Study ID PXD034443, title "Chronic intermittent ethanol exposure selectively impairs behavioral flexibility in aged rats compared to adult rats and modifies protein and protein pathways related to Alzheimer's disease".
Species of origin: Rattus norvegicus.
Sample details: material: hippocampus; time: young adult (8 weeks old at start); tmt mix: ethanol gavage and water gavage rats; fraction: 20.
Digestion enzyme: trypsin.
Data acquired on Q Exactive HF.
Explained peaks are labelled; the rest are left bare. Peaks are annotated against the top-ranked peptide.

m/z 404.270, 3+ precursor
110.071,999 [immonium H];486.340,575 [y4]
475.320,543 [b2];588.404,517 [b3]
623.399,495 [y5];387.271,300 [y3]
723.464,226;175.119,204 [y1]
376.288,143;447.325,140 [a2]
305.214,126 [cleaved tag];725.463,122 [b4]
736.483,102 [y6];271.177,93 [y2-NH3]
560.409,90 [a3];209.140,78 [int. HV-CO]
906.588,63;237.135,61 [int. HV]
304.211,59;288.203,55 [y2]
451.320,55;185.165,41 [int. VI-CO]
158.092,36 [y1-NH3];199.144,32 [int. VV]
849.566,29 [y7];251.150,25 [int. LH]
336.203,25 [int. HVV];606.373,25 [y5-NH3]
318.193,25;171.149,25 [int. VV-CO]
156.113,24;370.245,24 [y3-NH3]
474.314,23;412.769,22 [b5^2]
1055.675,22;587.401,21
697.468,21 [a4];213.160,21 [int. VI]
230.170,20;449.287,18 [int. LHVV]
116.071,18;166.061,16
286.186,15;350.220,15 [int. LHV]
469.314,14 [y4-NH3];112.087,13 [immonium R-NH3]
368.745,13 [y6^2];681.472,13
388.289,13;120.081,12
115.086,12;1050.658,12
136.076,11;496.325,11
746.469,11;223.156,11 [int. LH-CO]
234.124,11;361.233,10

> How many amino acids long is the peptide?
Residue count: 8.

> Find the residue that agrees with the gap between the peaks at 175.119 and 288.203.
Gap of 113.084 observed, consistent with residue mass 113.084 for leucine or isoleucine (L/I).

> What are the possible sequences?
[TMTpro]-GLLHVVIR (confidence 99%)

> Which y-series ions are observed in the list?
y1, y2, y3, y4, y5, y6 and y7.

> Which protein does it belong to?
Protein NDRG4 (Ndrg4, Q9Z2L9), residues 16 to 23.

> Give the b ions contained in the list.
b2, b3, b4 and b5.

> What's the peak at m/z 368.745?
The signal at m/z 368.745 is annotated y6^2: the last 6 residues (LHVVIR), charge 2+.